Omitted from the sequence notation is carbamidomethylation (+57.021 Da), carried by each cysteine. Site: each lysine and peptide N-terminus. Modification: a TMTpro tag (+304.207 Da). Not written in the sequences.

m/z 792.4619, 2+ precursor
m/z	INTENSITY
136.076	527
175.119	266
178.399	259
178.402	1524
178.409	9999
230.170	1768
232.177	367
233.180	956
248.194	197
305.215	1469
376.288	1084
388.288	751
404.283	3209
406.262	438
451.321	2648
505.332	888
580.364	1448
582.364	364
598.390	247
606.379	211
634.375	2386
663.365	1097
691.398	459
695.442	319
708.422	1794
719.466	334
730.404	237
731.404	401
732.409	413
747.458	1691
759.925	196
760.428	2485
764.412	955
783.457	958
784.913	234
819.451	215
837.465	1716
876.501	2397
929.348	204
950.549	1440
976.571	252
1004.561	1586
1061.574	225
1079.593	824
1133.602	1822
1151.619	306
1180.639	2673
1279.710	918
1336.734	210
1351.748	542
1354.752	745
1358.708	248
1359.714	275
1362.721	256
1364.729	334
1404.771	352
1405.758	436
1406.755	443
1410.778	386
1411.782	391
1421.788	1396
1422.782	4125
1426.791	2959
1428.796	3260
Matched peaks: 451.321 y1+; 580.364 y2+; 708.422 y3+; 837.465 y4+; 950.549 y5+; 1079.593 y6+; 1180.639 y7+; 404.283 b1+; 505.332 b2+; 634.375 b3+; 747.458 b4+; 876.501 b5+; 1004.561 b6+; 1133.602 b7+; 691.398 y3-NH3+; 819.451 y4-H2O+; 1061.574 y6-H2O+; 376.288 a1+; 606.379 a3+; 719.466 a4+; 976.571 a6+; 783.457 precursor-H2O++; 305.215 whole tag
Putative IDs:
1. VTELEQEK (confidence 99%)
Mods: only the fixed ones; Chemical formula: C57[13C]14H120N12[15N]4O23; Error: +1.8 ppm; Bond coverage: 7 of 7; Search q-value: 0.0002; Species: Homo sapiens; Precursor neutral mass: 1582.909 Da; Residues whose order the peaks leave open: none

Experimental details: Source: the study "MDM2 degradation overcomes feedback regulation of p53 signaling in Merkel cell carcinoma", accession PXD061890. This sample is of Homo sapiens origin. Enzymatic digestion was performed using trypsin. Tandem mass spectra were obtained on Orbitrap Fusion Lumos by means of HCD fragmentation.